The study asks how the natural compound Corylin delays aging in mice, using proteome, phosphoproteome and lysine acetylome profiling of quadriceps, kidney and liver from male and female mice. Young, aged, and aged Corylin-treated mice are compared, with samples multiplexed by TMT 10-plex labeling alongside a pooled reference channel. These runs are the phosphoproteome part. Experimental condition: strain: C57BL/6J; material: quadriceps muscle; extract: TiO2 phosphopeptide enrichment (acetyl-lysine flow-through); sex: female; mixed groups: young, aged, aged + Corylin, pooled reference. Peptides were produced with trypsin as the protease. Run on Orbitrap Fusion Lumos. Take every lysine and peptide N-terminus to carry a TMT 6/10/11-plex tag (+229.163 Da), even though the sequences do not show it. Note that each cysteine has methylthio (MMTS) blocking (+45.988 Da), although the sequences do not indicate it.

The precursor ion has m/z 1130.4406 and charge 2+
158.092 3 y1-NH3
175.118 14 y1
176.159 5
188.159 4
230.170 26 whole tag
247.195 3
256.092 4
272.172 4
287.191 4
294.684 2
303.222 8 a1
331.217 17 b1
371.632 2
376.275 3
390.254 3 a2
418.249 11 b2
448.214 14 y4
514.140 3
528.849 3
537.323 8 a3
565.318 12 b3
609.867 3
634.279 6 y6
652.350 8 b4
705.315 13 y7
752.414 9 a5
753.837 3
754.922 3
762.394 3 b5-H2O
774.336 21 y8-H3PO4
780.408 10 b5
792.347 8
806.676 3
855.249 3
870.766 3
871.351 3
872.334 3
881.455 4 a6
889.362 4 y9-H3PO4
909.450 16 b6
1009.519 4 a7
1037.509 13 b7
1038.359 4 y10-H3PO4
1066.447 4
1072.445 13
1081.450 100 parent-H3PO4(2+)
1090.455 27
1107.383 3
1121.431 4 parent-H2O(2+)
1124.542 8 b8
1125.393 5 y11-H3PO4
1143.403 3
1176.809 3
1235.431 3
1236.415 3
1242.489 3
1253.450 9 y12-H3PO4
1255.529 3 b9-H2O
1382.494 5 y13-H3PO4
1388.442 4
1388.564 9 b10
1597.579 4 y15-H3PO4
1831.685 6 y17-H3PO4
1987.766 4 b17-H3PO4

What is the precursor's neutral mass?
Computed: 2258.867 Da. Method: (m/z − 1.00728) × 2.

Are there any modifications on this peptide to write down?
Yes, the following: phosphorylation on S11.

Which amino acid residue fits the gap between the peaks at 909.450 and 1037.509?
The separation is 128.059, consistent with glutamine (Q) at residue mass 128.059.

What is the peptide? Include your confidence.
TSFSQEQSCDS[Phospho]AGEGSER (prob. 99%)

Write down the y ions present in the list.
y1, y4, y6 and y7.

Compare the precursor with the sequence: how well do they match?
m/z calculated: 1130.4403. Resulting error: +0.3 ppm.

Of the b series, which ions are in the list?
b1, b2, b3, b4, b5, b6, b7, b8 and b10.

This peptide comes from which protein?
Rho GTPase-activating protein 12 (Arhgap12, Q8C0D4), residues 189 to 206.